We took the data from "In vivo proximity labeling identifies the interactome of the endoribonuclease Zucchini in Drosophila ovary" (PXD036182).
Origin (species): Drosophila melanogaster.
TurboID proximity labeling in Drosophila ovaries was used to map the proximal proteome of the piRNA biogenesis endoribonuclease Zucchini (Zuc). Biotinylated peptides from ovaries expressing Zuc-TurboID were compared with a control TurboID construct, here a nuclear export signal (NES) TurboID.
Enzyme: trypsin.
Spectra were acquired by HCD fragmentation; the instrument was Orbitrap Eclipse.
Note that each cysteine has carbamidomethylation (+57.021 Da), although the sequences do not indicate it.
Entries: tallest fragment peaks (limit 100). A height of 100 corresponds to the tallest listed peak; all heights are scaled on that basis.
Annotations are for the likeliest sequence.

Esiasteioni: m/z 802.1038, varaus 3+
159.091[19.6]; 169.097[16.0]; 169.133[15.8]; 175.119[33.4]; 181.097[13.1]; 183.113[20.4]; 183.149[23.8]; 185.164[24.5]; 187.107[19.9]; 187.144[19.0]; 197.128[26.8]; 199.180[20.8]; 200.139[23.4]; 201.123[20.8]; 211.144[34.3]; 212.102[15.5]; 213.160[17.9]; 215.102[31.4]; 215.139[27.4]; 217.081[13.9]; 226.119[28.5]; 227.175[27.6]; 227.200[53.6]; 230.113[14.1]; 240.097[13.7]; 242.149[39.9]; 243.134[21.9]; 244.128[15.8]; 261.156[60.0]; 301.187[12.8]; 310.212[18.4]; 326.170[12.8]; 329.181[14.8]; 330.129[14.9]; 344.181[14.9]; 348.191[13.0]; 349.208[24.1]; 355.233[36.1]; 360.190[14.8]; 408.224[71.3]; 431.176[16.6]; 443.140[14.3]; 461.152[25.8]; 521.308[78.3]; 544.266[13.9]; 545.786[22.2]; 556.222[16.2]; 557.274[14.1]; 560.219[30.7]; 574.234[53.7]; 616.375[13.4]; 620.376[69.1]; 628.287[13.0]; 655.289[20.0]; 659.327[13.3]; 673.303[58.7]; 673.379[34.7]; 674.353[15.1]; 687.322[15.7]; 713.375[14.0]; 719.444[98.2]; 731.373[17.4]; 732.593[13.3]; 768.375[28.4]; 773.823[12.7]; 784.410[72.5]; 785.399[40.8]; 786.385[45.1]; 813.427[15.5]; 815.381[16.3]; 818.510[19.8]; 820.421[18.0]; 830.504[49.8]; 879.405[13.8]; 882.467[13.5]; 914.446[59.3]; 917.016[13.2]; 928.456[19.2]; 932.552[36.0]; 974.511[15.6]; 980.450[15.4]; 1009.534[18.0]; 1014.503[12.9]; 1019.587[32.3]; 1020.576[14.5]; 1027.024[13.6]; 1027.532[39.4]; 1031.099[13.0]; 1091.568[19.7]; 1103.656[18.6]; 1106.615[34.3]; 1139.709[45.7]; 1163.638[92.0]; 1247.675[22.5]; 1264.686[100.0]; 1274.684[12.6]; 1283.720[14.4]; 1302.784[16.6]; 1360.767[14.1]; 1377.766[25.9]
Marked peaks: 261.156: y2 +NK, 408.224: y3 +F, 521.308: y4 +L, 620.376: y5 +V, 719.444: y6 +V, 818.510: y7 +V, 932.552: y8 +N, 1019.587: y9 +S, 1106.615: y10 +S, 1163.638: y11 +G, 1264.686: y12 +T, 1377.766: y13 +L, 215.102: b2 +VD, 330.129: b3 +D, 431.176: b4 +T, 560.219: b5 +E, 673.303: b6 +L, 786.385: b7 +I, 914.446: b8 +Q, 1027.532: b9 +L, 244.128: y2-NH3, 655.289: b6-H2O, 768.375: b7-H2O, 187.107: a2, 185.164: int(VL-CO), 187.144: int(LT-CO), 197.128: int(LT-H2O), 199.180: int(LI-CO), 213.160: int(VL), 215.139: int(LT), 217.081: int(DT), 227.175: int(LI), 242.149: int(IQ), 243.134: int(EL), 326.170: int(TEL-H2O), 344.181: int(TEL), 355.233: int(LIQ), 461.152: int(DDTE)
Possible peptides:
* VDDTELIQLLTGSSNVVVLFNK | secure
Formula: C107H178N26O36
Calculated monoisotopic mass: 2403.2897 Da
Explained intensity: 53%
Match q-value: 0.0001
From protein: GH08893p (Dmel\CG11790, Q8SWX6)
Precursor neutral mass: 2403.290 Da
Stretches of unproven order: V1-D2, N21-K22